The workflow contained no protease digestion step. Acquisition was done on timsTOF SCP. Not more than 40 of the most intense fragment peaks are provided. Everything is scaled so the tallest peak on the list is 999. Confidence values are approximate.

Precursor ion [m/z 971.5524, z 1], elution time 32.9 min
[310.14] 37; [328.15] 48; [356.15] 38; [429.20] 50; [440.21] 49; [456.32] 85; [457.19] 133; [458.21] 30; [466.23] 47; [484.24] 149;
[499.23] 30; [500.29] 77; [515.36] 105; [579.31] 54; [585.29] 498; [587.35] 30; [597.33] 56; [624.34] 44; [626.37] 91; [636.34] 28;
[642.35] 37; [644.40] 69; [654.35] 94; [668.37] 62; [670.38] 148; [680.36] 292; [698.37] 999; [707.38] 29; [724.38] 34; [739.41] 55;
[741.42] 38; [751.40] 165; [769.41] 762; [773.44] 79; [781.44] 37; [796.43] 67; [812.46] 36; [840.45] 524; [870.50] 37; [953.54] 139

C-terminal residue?
L/I (leucine or isoleucine).

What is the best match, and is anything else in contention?
TPEEKLAAL
Confidence in the match: secure

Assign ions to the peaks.
ion	m/z
b6	698.37
b7	769.41
b8	840.45
b5	585.29
b6-H2O	680.36
b7-H2O	751.40
internal PEEK	484.24
a6	670.38
prec-H2O	953.54
b4	457.19
y5	515.36
y7	773.44
y6	644.40
internal PEEKLA	668.37
internal PEEKL	597.33
a4	429.20
b3	328.15
internal PEE	356.15
a7	741.42
y8	870.50
a8	812.46